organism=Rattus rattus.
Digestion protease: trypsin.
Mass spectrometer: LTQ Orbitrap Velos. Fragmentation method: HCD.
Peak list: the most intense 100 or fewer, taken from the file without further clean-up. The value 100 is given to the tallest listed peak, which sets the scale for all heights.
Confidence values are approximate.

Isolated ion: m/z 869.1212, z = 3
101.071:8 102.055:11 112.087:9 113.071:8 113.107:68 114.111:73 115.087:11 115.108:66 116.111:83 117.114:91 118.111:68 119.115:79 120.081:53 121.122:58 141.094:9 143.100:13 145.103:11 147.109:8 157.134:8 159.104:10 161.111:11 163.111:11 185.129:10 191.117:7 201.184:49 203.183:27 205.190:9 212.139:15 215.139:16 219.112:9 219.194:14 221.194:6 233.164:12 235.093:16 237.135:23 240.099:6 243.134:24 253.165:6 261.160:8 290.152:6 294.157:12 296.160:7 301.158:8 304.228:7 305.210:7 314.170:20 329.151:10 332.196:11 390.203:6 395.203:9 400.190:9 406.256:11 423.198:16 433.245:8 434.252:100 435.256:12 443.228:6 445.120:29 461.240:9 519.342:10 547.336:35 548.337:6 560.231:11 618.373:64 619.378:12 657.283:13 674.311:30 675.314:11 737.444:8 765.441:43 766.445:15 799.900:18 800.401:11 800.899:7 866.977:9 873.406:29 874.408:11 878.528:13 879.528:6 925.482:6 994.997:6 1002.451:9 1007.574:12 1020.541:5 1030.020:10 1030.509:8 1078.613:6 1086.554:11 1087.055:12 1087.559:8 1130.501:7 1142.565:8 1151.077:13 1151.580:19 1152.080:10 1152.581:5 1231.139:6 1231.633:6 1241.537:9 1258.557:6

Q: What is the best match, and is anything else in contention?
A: [iTRAQ8plex]-ELAFLEALRQQEAQPRGETD
Match confidence: 99%

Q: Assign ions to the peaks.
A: 235.093 (y2), 674.311 (y6), 873.406 (y8), 1002.451 (y9), 1130.501 (y10), 1258.557 (y11), 799.900 (y14++), 1030.020 (y18++), 1086.554 (y19++), 434.252 (b1), 547.336 (b2), 618.373 (b3), 765.441 (b4), 878.528 (b5), 1007.574 (b6), 1078.613 (b7), 866.977 (b12++), 560.231 (y5-NH3), 657.283 (y6-NH3), 329.151 (y6-NH3++), 1241.537 (y11-NH3), 406.256 (a1), 519.342 (a2), 737.444 (a4), 157.134 (int LA-CO), 185.129 (int LA), 191.117 (int AF-CO), 215.139 (int LE-CO), 219.112 (int AF), 233.164 (int FL-CO), 243.134 (int LE), 261.160 (int FL), 296.160 (int LEA-H2O), 314.170 (int LEA), 332.196 (int LAF), 390.203 (int FLE), 461.240 (int AFLE), 101.071 (imm. Q), 102.055 (imm. E), 112.087 (imm. R-NH3), 305.210 (tag ion), 113.107 (reporter), 114.111 (reporter), 115.108 (reporter), 116.111 (reporter), 117.114 (reporter), 118.111 (reporter), 119.115 (reporter), 121.122 (reporter), 435.256 (b1 isotope), 548.337 (b2 isotope), 619.378 (b3 isotope), 675.314 (y6 isotope), 766.445 (b4 isotope), 800.401 (y14++ isotope), 800.899 (y14++ 2nd isotope), 874.408 (y8 isotope), 879.528 (b5 isotope), 1030.509 (y18++ isotope), 1087.055 (y19++ isotope), 1087.559 (y19++ 2nd isotope)